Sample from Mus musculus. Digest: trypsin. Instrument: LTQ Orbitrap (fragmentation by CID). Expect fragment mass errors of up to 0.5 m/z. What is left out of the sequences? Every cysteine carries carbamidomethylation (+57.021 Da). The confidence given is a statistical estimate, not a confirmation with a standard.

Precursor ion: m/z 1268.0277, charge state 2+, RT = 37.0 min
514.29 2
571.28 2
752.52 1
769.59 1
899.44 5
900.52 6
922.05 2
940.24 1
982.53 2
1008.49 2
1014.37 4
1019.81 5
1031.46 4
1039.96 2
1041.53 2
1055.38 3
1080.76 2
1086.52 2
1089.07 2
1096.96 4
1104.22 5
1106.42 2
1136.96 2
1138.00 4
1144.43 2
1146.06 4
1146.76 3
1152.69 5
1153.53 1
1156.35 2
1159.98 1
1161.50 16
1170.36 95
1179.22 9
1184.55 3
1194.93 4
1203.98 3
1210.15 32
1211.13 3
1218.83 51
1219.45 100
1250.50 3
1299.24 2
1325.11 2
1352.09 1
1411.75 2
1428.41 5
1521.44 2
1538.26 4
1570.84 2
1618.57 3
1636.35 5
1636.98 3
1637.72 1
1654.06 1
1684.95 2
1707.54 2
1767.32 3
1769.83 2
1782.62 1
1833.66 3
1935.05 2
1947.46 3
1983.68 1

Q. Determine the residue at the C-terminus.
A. K, lysine.

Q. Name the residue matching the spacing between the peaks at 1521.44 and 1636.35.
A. The step is 114.91; aspartate (D) has residue mass 115.03 and matches it.

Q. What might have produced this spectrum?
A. DDKDLS[Phospho]GS[Phospho]EEDVADEKAPVIDK
Match probability: 99%
Not ruled out: none

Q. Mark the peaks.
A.
y5	571.28
y8	899.44
y9	1014.37
y11	1184.55
y13	1428.41
y21^2	1210.15
b13	1521.44
b14	1636.35
b21^2	1194.93
y19-98^2	1039.96
y21-98^2	1161.50
b14-98	1538.26
b14-18	1618.57
b17-17	1947.46
b21-98^2	1146.06
p-98^2	1219.45